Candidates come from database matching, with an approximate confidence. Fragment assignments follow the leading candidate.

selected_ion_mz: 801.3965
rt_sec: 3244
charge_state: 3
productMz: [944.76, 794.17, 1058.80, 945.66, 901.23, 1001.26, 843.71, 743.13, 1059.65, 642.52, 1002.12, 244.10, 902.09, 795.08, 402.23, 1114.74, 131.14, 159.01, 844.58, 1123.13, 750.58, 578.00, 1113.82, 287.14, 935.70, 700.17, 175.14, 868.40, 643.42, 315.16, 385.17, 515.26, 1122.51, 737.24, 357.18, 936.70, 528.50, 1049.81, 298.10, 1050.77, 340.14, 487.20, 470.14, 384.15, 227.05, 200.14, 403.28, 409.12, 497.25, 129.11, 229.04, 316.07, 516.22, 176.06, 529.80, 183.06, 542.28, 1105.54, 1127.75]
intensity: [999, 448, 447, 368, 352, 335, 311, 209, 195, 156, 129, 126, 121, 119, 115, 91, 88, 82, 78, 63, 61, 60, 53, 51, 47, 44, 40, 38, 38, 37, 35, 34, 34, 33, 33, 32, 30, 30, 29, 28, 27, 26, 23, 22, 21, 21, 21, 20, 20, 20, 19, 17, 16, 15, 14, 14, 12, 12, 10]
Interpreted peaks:
ion	m/z
y1 +R	175.14
y9++	528.50
y10++ +V	578.00
y11++ +E	642.52
y14++ +STD	794.17
y15++ +V	843.71
y16++ +D	901.23
y17++ +S	944.76
y18++ +L	1001.26
y19++ +D	1058.80
y20++ +Q	1122.51
b2 +SA	159.01
b4 +QD	402.23
b5 +L	515.26
b21++	1114.74
y7-NH3	868.40
b4-H2O	384.15
b4-NH3	385.17
a2	131.14
a5	487.20
y20-H2O+++ or y20-NH3+++	743.13
b4 M+1	403.28
b5 M+1	516.22
Interpretation: SAQDLSDVSTDEVGIPLRNTER (99%)
Modifications: none
Chemical formula: C98H164N30O40
Theoretical neutral mass: 2401.1721 Da
Mass error: -1.8 ppm
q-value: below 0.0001
Stretches of unproven order: S1-A2, S9-D11, G14-E21

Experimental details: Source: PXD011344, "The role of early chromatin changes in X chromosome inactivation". Sample species: Mus musculus. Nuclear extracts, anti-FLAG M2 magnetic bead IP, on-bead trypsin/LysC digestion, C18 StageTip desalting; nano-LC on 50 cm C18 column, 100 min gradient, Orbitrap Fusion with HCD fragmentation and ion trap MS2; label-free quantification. Recorded for this sample: strain: TX1072 female embryonic stem cell line or derived clone; material: embryonic stem cell nuclear extract; extract: anti-FLAG immunoprecipitation, on-bead digest. Protease used: trypsin. Run on Orbitrap Fusion, fragmented with HCD. Fragment m/z values are accurate only to about 0.5.